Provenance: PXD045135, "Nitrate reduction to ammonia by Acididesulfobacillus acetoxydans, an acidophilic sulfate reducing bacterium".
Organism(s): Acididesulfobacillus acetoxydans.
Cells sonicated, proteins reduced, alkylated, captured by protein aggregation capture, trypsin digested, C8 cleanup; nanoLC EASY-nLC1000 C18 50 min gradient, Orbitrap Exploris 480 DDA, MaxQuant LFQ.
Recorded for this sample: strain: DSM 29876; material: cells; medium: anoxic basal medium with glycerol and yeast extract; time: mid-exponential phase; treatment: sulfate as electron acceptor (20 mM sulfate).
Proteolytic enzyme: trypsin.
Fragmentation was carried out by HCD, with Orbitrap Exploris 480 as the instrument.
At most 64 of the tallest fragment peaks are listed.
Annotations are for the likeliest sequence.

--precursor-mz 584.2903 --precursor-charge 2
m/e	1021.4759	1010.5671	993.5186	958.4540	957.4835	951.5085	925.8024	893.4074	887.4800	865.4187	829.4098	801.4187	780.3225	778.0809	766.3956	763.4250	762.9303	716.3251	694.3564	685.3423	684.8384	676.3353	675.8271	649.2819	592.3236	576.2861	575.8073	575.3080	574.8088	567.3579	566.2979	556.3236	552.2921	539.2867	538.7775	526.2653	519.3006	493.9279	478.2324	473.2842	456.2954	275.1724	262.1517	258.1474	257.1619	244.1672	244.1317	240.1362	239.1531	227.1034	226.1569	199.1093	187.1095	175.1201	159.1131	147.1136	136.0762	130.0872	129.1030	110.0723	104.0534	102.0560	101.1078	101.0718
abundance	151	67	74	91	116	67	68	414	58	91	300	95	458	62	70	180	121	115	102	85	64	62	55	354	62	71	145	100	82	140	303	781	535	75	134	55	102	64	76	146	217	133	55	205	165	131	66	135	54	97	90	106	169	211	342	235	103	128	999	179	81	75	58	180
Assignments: {"y1": 147.1136, "y2": 275.1724, "y4": 519.3006, "b5": 649.2819, "b6": 780.3225, "b7": 893.4074, "b8": 1021.4759, "y1-H2O": 129.1030, "y1-NH3": 130.0872, "y2-H2O": 257.1619, "y2-NH3": 258.1474, "b6-CH4SO": 716.3251, "b7-CH4SO": 829.4098, "precursor-CH4SO++": 552.2921, "imm. Q": 101.0718, "imm. K": 101.1078, "imm. M": 104.0534}
Peptide matches:
1) MRM[Oxidation]VDMIQK (60%)
2) M[Oxidation]RMVDMIQK (40%)
The peaks do not settle the modification site.
Protein match: Pyrimidine-nucleoside phosphorylase (DEACI_1291, A0A8S0W2D9)
Organism: Acididesulfobacillus acetoxydans